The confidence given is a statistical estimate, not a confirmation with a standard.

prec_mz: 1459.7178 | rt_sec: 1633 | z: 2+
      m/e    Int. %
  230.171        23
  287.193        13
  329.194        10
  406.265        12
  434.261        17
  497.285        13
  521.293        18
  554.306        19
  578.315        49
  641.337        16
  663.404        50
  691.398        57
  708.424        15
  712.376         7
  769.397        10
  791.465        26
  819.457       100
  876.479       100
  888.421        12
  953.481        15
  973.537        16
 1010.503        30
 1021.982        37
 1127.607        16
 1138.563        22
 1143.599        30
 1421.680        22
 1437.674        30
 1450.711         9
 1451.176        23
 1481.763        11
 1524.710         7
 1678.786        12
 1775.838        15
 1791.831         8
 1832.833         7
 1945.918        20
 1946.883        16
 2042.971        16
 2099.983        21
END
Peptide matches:
1. [+229.1629]-GFSGLQGPP[+15.9949]GPPGSP[+15.9949]GEQGPSGASGPAGPR (70%)
Observed mass: 2917.421 Da
Peak assignments:
329.194	y3
497.285	y5
554.306	y6
641.337	y7
712.376	y8
769.397	y9
953.481	y11
1010.503	y12
1138.563	y13
1437.674	y16
1524.710	y17
1678.786	y19
1775.838	y20
888.421	y20^2
1945.918	y22
2042.971	y23
1021.982	y23^2
2099.983	y24
287.193	b1
434.261	b2
521.293	b3
578.315	b4
691.398	b5
819.457	b6
876.479	b7
973.537	b8
1143.599	b10
1481.763	b14
406.265	a2
663.404	a5
791.465	a6
1450.711	precursor-18^2
230.171	whole tag

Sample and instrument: Sample from Homo sapiens. Recorded for this sample: run type: fraction series; material: synovial tissue; mixed groups: rheumatoid arthritis pools and osteoarthritis pools; extract: high pH reversed-phase peptide fraction. The peptides result from digestion with trypsin. How were the spectra acquired? On Q Exactive, using HCD.